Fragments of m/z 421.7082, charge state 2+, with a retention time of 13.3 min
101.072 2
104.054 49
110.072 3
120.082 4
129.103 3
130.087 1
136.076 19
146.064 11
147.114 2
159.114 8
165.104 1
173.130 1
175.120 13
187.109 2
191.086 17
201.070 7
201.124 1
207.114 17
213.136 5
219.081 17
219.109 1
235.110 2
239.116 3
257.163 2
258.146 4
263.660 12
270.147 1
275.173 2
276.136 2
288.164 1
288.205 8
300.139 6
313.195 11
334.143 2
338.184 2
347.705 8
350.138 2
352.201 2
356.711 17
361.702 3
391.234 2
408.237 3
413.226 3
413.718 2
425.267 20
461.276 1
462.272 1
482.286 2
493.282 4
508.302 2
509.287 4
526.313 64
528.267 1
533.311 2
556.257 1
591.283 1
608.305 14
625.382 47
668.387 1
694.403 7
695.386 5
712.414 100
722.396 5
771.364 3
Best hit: AYDAFQK
Confidence in the match: good
PTMs: none
Formula: C39H55N9O12
Theoretical neutral mass: 841.3970 Da
Intensity explained: 14%
Bond coverage: 4 of 6
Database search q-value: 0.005
Source protein: Peptide-binding protein (C3Y92_03990, A0A4P6HJ31)
Neutral mass: 841.402 Da
Peak annotations:
ion	m/z
y1	147.11
y2	275.17
y4	493.28
y5	608.31
b2	235.11
b3	350.14
y1-H2O	129.10
y1-NH3	130.09
y2-H2O	257.16
y2-NH3	258.15
y5-NH3	591.28
a2	207.11
imm. Q	101.07
imm. F	120.08
imm. Y	136.08

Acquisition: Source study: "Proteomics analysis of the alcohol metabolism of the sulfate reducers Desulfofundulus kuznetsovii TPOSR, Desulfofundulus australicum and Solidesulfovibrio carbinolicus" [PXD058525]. Experimental condition: material: cells; genotype: wild type; treatment: electron donor: ethanol; dose: 20 mM; medium: sulfate basal medium with cobalt and vitamin B12; time: mid-exponential phase. Protease: trypsin. The spectra come from Orbitrap Exploris 480, and fragmentation was by HCD.